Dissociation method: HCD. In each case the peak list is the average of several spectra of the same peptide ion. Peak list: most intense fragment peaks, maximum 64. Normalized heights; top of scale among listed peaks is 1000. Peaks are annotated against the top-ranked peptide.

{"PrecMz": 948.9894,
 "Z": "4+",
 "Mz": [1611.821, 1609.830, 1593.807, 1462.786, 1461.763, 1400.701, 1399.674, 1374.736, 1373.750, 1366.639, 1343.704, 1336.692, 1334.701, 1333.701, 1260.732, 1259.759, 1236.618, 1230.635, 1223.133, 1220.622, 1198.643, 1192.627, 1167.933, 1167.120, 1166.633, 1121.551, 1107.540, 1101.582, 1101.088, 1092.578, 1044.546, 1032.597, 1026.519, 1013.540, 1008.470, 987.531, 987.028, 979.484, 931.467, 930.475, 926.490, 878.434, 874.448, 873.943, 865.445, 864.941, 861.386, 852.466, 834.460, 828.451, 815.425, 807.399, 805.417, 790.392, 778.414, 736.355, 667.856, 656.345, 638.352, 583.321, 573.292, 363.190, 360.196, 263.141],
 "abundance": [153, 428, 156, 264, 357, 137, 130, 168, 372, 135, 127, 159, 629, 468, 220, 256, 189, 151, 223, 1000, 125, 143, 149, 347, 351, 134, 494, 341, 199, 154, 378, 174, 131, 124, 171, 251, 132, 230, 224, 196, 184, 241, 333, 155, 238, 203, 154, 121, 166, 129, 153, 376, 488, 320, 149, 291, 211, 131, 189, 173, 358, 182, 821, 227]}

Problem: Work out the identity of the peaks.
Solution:
573.292 → y5+
736.355 → y6+
807.399 → y7+
878.434 → y8+
979.484 → y9+
1236.618 → y11+
1399.674 → y12+
1609.830 → y14+
805.417 → y14++
873.943 → y15++
930.475 → y16++
987.028 → y17++
1044.546 → y18++
1101.088 → y19++
1230.635 → y21++
1343.704 → y23++
790.392 → b6+
1107.540 → b9+
1220.622 → b10+
1333.701 → b11+
1461.763 → b12+
1092.578 → b18++
864.941 → y15-H2O++
865.445 → y15-NH3++
1334.701 → b22-NH3++
1192.627 → a10+
987.531 → y17++ M+1
1101.582 → y19++ M+1
1462.786 → b12+ M+1

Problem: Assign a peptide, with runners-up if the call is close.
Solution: {"E[-18.0106]FFDLRPYGLIQMLDLLHPIYKETAAYGHFGR": 0.99}

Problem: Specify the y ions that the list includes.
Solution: y5, y6, y7, y8, y9, y11, y12, y14, y15, y16, y17, y18, y19, y21 and y23.

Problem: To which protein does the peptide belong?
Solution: S-adenosylmethionine synthase (metK, P0A817), residues 332 to 363.